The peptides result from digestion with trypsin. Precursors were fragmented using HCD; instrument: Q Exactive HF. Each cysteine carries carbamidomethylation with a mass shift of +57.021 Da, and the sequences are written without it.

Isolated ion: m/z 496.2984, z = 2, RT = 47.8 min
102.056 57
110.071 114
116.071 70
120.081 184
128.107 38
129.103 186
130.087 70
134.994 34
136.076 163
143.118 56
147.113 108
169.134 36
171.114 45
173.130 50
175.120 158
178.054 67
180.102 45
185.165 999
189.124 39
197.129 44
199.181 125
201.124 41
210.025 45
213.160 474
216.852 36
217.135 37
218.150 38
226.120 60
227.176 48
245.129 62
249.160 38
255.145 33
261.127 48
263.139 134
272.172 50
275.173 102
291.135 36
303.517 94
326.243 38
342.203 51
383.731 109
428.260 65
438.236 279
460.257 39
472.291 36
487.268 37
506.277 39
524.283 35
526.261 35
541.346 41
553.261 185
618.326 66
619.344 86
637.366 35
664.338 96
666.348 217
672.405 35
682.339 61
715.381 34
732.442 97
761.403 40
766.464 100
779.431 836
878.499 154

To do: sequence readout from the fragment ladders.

The precursor at m/z 496.2984 with charge 2+ has a neutral mass of 990.582 Da.

y series, C-terminal residue first, counted from water plus a proton (19.018):
y1 147.113: +128.095 = K
y2 218.150: +71.037 = A
y3 275.173: +57.023 = G
y4 438.236: +163.063 = Y
y5 553.261: +115.025 = D
y6 666.348: +113.087 = L/I
y7 779.431: +113.083 = L/I
y8 878.499: +99.068 = V
Difference between MH+ and the last y ion: 113.09 = L/I

b ladder from the N-terminus, baseline proton = 1.007:
b2 213.160: +212.153 = a gap that may be L/I + V (this step gives no order)
b3 326.243: +113.083 = L/I

The assignment is IVLIDYGAK, and calculation gives its mass as 990.575 Da. Note that the steps do not separate L from I.

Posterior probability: 99%
Peak identities:
m/z 147.113: y1
m/z 218.150: y2
m/z 275.173: y3
m/z 438.236: y4
m/z 553.261: y5
m/z 666.348: y6
m/z 779.431: y7
m/z 878.499: y8
m/z 213.160: b2
m/z 326.243: b3
m/z 129.103: y1-H2O
m/z 130.087: y1-NH3
m/z 201.124: y2-NH3
m/z 185.165: a2
m/z 199.181: LI-CO internal
m/z 227.176: LI internal
m/z 342.203: LID internal
m/z 136.076: Imm-Y